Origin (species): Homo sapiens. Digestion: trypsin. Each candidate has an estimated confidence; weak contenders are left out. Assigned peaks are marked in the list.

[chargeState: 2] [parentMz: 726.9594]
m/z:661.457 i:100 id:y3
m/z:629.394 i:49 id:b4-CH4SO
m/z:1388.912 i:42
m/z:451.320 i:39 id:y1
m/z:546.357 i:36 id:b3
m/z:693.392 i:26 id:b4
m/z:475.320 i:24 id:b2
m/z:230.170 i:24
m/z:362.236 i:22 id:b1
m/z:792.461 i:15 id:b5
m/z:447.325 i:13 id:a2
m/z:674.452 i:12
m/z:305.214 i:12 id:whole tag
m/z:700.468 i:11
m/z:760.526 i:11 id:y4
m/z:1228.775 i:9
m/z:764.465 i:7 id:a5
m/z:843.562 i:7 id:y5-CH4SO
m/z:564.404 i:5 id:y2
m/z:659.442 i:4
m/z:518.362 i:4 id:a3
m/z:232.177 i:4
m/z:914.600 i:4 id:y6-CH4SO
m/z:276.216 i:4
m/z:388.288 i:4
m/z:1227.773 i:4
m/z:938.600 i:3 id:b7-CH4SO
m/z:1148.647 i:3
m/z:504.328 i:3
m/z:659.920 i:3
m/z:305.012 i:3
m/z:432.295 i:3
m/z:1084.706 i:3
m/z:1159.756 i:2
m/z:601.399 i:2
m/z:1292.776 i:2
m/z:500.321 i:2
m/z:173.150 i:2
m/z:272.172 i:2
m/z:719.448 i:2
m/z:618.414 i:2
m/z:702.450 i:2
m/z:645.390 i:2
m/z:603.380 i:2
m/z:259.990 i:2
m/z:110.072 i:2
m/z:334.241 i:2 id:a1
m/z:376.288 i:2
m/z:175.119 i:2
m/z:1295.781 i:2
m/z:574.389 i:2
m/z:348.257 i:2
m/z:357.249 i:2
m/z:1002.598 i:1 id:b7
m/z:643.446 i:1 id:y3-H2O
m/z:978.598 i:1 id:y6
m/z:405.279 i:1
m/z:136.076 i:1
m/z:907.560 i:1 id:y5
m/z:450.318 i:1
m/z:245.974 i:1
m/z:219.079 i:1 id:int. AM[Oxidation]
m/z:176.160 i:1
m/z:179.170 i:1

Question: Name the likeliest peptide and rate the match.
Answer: [TMTpro]-GLAM[Oxidation]VPLK[TMTpro] (99%)